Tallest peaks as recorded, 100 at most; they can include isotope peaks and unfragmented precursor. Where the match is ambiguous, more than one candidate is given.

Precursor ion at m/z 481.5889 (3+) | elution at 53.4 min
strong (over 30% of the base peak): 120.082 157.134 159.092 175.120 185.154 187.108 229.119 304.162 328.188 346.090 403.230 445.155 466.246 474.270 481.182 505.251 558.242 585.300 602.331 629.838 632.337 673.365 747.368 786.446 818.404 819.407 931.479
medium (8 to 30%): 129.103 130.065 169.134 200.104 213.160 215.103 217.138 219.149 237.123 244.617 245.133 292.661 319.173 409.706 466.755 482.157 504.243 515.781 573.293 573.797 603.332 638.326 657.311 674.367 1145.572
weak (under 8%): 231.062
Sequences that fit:
1. LVDDDVLAQAVER | high, 99%
Elemental formula: C61H103N17O23 | Calculated mass: 1441.7413 Da | Precursor error: +2.5 ppm | Matched intensity: 41% | Bond coverage: 10 of 12 | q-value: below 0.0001 | Protein: tetrahydrofolate synthase (folC, Q57AF4) | Order not fixed by the main ion series: L1-V2
Identified fragments: 175.120: y1, 304.162: y2, 403.230: y3, 474.270: y4, 602.331: y5, 673.365: y6, 786.446: y7, 213.160: b2, 328.188: b3, 558.242: b5, 657.311: b6, 585.300: y5-NH3, 292.661: y5-H2O²⁺, 346.090: DDD internal, 445.155: VDDD internal, 603.332: y5 iso1, 674.367: y6 iso1

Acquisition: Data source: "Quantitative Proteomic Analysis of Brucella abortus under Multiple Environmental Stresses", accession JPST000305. Derived from Brucella abortus. Experimental condition: strain: 104-M; material: cells. The protease here was trypsin. The experiment used Q Exactive as its mass spectrometer.